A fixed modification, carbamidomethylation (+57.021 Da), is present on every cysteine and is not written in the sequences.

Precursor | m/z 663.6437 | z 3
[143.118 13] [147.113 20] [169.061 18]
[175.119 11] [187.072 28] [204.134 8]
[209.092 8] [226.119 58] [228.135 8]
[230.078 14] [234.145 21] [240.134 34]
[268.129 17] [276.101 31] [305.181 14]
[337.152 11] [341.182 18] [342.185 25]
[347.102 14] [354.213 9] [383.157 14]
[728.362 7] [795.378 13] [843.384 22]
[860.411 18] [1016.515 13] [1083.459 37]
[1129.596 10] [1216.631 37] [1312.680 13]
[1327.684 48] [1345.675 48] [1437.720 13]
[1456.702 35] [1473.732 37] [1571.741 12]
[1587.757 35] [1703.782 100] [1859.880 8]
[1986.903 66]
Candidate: EGVDDQESLRPSN[+0.9840]QQASK, probability 35% or EGVDDQESLRPSNQQ[+0.9840]ASK, probability 35% or EGVDDQESLRPSNQ[+0.9840]QASK, probability 30%
The site of the modification is ambiguous.
Protein's organism: Mus musculus; Neutral mass: 1987.909 Da
Annotation (first sequence): y15 (1703.782) | y12 (1345.675) | y11 (1216.631) | y13 (1473.732) | y13-NH3 (1456.702) | b2 (187.072) | y8-NH3 (843.384) | y2 (234.145) | y1 (147.113) | y8 (860.411) | b2-H2O (169.061) | b3-H2O (268.129) | b4-H2O (383.157) | y3 (305.181) | y9 (1016.515) | y14-NH3 (1571.741) | y10 (1129.596) | y17 (1859.880) | y13-H2O++ (728.362)

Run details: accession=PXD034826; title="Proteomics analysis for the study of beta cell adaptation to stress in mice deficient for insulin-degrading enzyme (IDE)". Source organism: Mus musculus. Sample details: strain: NOD; material: pancreatic islets. Digestion: trypsin. These spectra were measured on timsTOF. Fragment peaks have been charge-reduced to 1+ wherever their charge could be determined.